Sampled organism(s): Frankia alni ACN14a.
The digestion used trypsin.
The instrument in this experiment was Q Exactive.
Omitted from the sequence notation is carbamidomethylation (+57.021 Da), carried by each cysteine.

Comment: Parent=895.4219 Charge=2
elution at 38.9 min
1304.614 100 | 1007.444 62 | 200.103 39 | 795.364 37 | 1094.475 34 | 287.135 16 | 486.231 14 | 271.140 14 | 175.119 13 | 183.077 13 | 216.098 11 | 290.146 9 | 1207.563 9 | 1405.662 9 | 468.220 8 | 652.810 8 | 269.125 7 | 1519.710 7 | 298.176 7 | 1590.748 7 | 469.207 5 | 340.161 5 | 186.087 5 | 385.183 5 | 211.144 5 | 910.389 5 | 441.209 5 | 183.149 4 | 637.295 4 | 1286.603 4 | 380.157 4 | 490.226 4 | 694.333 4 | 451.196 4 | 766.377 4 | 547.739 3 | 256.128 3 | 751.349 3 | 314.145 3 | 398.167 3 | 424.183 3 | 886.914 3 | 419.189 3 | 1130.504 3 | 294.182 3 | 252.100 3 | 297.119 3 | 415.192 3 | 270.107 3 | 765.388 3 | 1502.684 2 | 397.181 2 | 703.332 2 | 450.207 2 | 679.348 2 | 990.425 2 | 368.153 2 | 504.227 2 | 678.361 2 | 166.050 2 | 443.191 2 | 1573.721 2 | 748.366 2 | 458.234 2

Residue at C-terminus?
Arginine [R].

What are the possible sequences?
AQANTPLSPDGTFAEDR, high, 99%

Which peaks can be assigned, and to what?
* 1304.614 = y12
* 1007.444 = y9
* 200.103 = b2
* 795.364 = y7
* 1094.475 = y10
* 287.135 = int(ANT)
* 486.231 = b5
* 271.140 = b3
* 175.119 = y1
* 183.077 = b2-NH3
* 216.098 = int(NT)
* 290.146 = y2
* 1207.563 = y11
* 1405.662 = y13
* 468.220 = b5-H2O
* 652.810 = y12++
* 269.125 = int(ANT-H2O)
* 1519.710 = y14
* 298.176 = int(PLS)
* 1590.748 = y15
* 469.207 = b5-NH3
* 186.087 = int(AN)
* 385.183 = b4
* 211.144 = int(PL)
* 910.389 = y8
* 183.149 = int(PL-CO)
* 637.295 = y5
* 1286.603 = y12-H2O
* 490.226 = y4
* 694.333 = y13-H2O++
* 766.377 = b8-NH3
* 547.739 = y10++
* 751.349 = y14-H2O++
* 314.145 = int(QAN)
* 886.914 = prec-NH3++
* 419.189 = y3
* 415.192 = int(QANT)
* 270.107 = int(PDG)
* 765.388 = b8-H2O
* 1502.684 = y14-NH3
* 703.332 = y13++
* 679.348 = b7-NH3
* 990.425 = y9-NH3
* 368.153 = b4-NH3
* 504.227 = y9++
* 678.361 = b7-H2O
* 1573.721 = y15-NH3
* 458.234 = a5

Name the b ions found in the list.
b2, b3, b4 and b5.